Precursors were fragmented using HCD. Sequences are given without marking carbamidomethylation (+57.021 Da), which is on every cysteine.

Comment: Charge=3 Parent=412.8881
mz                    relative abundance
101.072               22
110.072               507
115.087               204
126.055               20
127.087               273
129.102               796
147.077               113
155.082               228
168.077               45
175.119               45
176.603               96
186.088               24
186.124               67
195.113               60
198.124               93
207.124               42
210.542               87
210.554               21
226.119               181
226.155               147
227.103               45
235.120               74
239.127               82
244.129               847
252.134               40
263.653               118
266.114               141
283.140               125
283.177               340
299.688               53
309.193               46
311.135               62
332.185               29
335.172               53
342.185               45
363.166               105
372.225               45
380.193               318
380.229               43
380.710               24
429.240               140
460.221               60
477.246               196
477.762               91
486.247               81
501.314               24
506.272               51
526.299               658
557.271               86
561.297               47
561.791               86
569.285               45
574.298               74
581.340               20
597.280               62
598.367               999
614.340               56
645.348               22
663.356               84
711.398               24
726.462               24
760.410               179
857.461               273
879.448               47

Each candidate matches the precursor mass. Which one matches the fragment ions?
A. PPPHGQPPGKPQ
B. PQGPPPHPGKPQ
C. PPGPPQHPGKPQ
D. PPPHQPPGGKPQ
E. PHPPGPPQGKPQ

Best fit: B
Matched b and y ions: 8 for A, 17 for B, 11 for C, 5 for D and 6 for E.

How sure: near certain
Annotation: [(101.07, "immonium Q"), (110.07, "immonium H"), (127.09, "GP-CO internal"), (147.08, "y1"), (155.08, "GP internal"), (186.09, "QG internal"), (186.12, "GK internal"), (195.11, "PP internal"), (198.12, "a2"), (207.12, "PH-CO internal"), (226.12, "b2"), (226.16, "KP internal"), (227.10, "y2-NH3"), (235.12, "PH internal"), (244.13, "y2"), (252.13, "GPP internal"), (263.65, "y5++"), (266.11, "b3-NH3"), (283.14, "b3"), (283.18, "PGK internal"), (332.19, "y6++"), (363.17, "b4-NH3"), (372.23, "y3"), (380.19, "b4"), (380.23, "PGKP internal"), (380.71, "y7++"), (460.22, "b5-NH3"), (477.25, "b5"), (477.76, "y9++"), (486.25, "PPHPG internal"), (506.27, "y10++"), (526.30, "y5"), (557.27, "b6-NH3"), (561.79, "y11-NH3++"), (574.30, "b6"), (614.34, "PPHPGK internal"), (663.36, "y6"), (760.41, "y7"), (857.46, "y8")]